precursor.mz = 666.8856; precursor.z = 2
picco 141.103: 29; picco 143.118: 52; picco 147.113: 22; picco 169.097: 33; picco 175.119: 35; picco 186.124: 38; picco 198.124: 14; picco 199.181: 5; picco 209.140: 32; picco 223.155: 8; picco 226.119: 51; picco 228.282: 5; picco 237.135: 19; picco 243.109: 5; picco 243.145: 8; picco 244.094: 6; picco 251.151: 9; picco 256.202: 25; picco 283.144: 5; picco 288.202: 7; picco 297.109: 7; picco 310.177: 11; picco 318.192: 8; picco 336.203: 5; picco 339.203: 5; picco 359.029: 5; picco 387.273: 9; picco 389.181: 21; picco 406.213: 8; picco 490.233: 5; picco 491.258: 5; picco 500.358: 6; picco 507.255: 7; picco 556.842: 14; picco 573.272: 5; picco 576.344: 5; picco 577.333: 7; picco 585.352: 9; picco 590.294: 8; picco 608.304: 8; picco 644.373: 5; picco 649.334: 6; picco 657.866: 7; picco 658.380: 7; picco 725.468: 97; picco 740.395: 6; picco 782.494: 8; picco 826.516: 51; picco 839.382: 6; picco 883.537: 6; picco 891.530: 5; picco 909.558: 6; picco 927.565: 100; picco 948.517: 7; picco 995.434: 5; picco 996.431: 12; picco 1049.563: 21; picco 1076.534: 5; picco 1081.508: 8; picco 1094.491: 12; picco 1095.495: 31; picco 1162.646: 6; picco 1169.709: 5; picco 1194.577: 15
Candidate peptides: {"YGK[Carbamidomethyl]TTPQIVLR": "very likely"}
Modified residues: carbamidomethylation on K3 | Species: Bombyx mori | Precursor neutral mass: 1331.757 Da
Fragment annotation: y1 (175.119); int(PQ-CO) (198.124); int(PQ) (226.119); int(GK[Carbamidomethyl]) (243.145); y2 (288.202); int(PQI) (339.203); y3 (387.273); b3-NH3 (389.181); b3 (406.213); b4-NH3 (490.233); y4 (500.358); b4 (507.255); y9^2+ (556.842); y10-H2O^2+ (576.344); y10^2+ (585.352); b5-H2O (590.294); b5 (608.304); parent-NH3^2+ (658.380); y6 (725.468); y7 (826.516); y8-H2O (909.558); y8 (927.565); y10 (1169.709)

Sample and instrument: The sample originates from Bombyx mori. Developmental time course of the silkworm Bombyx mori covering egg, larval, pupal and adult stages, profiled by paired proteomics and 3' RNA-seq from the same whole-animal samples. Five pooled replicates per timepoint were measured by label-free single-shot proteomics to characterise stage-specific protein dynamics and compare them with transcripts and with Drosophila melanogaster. Protein digestion was performed with trypsin. Mass spectrometer Orbitrap Exploris 480, fragmentation HCD.